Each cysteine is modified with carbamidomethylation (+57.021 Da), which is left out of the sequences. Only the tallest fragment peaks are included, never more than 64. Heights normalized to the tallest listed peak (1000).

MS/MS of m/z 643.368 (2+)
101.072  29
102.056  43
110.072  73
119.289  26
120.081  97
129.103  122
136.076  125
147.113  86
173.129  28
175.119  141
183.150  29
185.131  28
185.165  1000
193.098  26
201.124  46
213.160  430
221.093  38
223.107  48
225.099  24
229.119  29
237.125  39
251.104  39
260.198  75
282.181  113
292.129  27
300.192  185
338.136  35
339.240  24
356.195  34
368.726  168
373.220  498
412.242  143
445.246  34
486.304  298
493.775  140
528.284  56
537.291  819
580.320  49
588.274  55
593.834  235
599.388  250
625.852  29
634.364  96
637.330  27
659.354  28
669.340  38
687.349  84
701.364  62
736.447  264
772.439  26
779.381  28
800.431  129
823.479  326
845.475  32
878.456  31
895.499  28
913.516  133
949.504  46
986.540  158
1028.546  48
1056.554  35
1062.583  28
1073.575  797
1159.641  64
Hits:
1) VISYSHLLPTR (secure)
PTMs: none | Intensity explained: 85% | Protein match: Large ribosomal subunit protein eL27 (WBGene00281659, A0A2A6BIG3) | Location: 596-606 | Taxon: Pristionchus pacificus | Neutral mass: 1284.721 Da | Stretches of unproven order: P9-T10
Assigned peaks:
101.072  29 "unknown"
102.056  43 "unknown"
110.072  73 "immonium H"
119.289  26 "unknown"
120.081  97 "unknown"
129.103  122 "unknown"
136.076  125 "immonium Y"
147.113  86 "unknown"
173.129  28 "internal IS-28"
175.119  141 "y1"
183.150  29 "unknown"
185.131  28 "unknown"
185.165  1000 "a2"
193.098  26 "unknown"
201.124  46 "internal IS"
213.160  430 "b2"
221.093  38 "unknown"
223.107  48 "internal SY-28"
225.099  24 "internal SH"
229.119  29 "unknown"
237.125  39 "unknown"
251.104  39 "internal SY"
260.198  75 "unknown"
282.181  113 "b3-18"
292.129  27 "unknown"
300.192  185 "b3"
338.136  35 "internal SYS"
339.240  24 "unknown"
356.195  34 "y3-17"
368.726  168 "y6^2+"
373.220  498 "y3"
412.242  143 "y7^2+"
445.246  34 "b4-18"
486.304  298 "y4"
493.775  140 "y8^2+"
528.284  56 "y9-18^2+"
537.291  819 "y9^2+"
580.320  49 "unknown"
588.274  55 "unknown"
593.834  235 "y10^2+"
599.388  250 "y5"
625.852  29 "unknown"
634.364  96 "p-18^2+"
637.330  27 "unknown"
659.354  28 "a6"
669.340  38 "b6-18"
687.349  84 "b6"
701.364  62 "unknown"
736.447  264 "y6"
772.439  26 "a7"
779.381  28 "unknown"
800.431  129 "b7"
823.479  326 "y7"
845.475  32 "unknown"
878.456  31 "unknown"
895.499  28 "b8-18"
913.516  133 "b8"
949.504  46 "unknown"
986.540  158 "y8"
1028.546  48 "unknown"
1056.554  35 "y9-17"
1062.583  28 "unknown"
1073.575  797 "y9"
1159.641  64 "unknown"

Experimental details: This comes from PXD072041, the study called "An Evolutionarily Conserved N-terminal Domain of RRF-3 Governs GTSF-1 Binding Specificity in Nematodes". The study's record names Caenorhabditis briggsae and Pristionchus pacificus. Sample conditions: material: whole animals (gravid adults); genotype: wild type; treatment: IgG control (rabbit IgG); time: adult; extract: immunoprecipitation. Enzymatic digestion was performed using trypsin. Mass spectrometer Q Exactive Plus, fragmentation HCD.